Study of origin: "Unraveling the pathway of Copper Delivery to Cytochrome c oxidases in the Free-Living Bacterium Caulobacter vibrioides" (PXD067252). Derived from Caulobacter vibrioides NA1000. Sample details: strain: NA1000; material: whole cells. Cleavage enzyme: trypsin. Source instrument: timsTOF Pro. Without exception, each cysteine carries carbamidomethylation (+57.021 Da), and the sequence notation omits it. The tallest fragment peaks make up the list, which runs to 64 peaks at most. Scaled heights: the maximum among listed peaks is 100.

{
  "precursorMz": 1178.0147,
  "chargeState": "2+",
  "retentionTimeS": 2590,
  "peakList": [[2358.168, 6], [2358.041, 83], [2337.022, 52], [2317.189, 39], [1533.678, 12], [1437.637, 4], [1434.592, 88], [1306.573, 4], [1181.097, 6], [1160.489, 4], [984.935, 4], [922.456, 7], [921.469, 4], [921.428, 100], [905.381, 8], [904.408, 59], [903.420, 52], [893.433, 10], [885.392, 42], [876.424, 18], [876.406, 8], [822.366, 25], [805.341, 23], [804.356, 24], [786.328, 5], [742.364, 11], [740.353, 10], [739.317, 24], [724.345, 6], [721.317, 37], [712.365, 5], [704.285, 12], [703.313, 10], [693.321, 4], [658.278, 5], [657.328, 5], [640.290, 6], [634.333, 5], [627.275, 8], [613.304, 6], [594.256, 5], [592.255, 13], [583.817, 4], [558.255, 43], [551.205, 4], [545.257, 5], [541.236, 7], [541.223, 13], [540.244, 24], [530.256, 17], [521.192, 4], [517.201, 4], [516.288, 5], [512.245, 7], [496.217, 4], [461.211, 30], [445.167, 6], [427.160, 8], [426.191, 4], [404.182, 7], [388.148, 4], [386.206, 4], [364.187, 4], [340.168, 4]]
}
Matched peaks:
y(3) +DNR 404.182
y(4) +G 461.211
y(5) +M 592.255
y(6) +F 739.317
y(12) 1434.592
y(13) +V 1533.678
b(4) 388.148
b(5) +G 445.167
b(6) +I 558.255
b(7) +Y 721.317
b(8) +T 822.366
b(9) +V 921.428
b(13) 1306.573
b(5)-H2O 427.160
b(6)-H2O 540.244
b(6)-NH3 541.223
b(7)-H2O 703.313
b(7)-NH3 704.285
b(8)-H2O 804.356
b(8)-NH3 805.341
b(9)-H2O 903.420
b(9)-NH3 904.408
a(6) 530.256
a(7) 693.321
a(9) 893.433
int(YTV) 364.187
int(NTGI) 386.206
Interpretation: GDNTGIYTVPAGCYFFMGDNR
Estimated probability: 99%
Monoisotopic mass: 2354.0096 Da | Cleavages seen: 11 of 20 | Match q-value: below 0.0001 | Protein match: Signal peptidase I (CCNA_01629, A0A0H3C8K1) | Protein positions: 180-200 | Order not shown by the fragments: G1-T4, P10-C13, Y14-F15, D19-R21